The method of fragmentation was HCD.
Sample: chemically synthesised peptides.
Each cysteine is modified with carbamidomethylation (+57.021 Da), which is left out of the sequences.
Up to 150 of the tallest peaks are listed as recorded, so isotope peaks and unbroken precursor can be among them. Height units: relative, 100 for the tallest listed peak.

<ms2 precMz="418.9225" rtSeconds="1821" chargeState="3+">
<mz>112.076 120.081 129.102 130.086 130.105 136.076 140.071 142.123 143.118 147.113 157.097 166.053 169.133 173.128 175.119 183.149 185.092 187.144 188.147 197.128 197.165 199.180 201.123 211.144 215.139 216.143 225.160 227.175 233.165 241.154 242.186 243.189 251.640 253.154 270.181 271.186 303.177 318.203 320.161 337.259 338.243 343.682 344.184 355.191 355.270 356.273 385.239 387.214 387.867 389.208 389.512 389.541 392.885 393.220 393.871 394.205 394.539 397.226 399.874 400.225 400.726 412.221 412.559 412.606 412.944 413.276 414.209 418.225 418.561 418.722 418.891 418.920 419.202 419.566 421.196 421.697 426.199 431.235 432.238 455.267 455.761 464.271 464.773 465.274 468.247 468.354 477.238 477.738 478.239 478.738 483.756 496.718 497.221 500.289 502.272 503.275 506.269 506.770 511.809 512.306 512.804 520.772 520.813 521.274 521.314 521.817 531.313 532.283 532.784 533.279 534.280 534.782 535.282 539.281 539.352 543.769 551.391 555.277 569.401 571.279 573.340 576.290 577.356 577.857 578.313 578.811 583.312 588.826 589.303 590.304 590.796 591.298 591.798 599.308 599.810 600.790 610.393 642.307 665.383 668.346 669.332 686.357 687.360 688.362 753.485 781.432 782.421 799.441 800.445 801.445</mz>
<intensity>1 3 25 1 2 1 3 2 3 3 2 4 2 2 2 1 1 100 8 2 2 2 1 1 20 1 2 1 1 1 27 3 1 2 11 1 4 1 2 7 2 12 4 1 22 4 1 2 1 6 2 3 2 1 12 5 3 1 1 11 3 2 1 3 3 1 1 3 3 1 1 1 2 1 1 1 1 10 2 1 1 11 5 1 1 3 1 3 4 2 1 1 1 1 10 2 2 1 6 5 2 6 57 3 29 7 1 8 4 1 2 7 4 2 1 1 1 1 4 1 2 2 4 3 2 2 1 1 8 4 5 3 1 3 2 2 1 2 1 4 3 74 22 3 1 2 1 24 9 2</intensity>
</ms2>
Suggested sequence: TILKLPSAQQR (prob. 0.99)
Chemical formula: C55H99N17O16; Calculated monoisotopic mass: 1253.7456 Da; Error: +0.1 ppm; Matched intensity: 69%; Neutral mass: 1253.746 Da; Order taken from the database: none
Fragment assignments: 157.097 internal PS-28, 175.119 y1, 183.149 internal LP-28, 185.092 internal PS, 187.144 a2, 188.147 a2 iso1, 197.128 b2-18, 199.180 internal IL-28, 211.144 internal LP, 215.139 b2, 216.143 b2 iso1, 227.175 internal IL, 242.186 internal LK, 243.189 internal LK iso1, 251.640 y4^2+, 303.177 y2, 343.682 y6^2+, 344.184 y6^2+ iso1, 355.270 internal ILK, 356.273 internal ILK iso1, 385.239 y10^3+, 400.225 y7^2+, 400.726 y7^2+ iso1, 414.209 y3-17, 418.920 precursor^3+, 431.235 y3, 432.238 y3 iso1, 455.267 y8-18^2+, 455.761 y8-17^2+, 464.271 y8^2+, 464.773 y8^2+ iso1, 465.274 y8^2+ iso2, 468.354 internal ILKL, 502.272 y4, 503.275 y4 iso1, 511.809 y9-18^2+, 512.306 y9-18^2+ iso1, 512.804 y9-18^2+ iso2, 520.813 y9^2+, 521.314 y9^2+ iso1, 521.817 y9^2+ iso2, 551.391 b5-18, 569.401 b5, 577.356 y10^2+, 577.857 y10^2+ iso1, 589.303 y5, 590.304 y5 iso1, 668.346 y6-18, 669.332 y6-17, 686.357 y6, 687.360 y6 iso1, 688.362 y6 iso2, 753.485 b7, 781.432 y7-18, 782.421 y7-17, 799.441 y7, 800.445 y7 iso1, 801.445 y7 iso2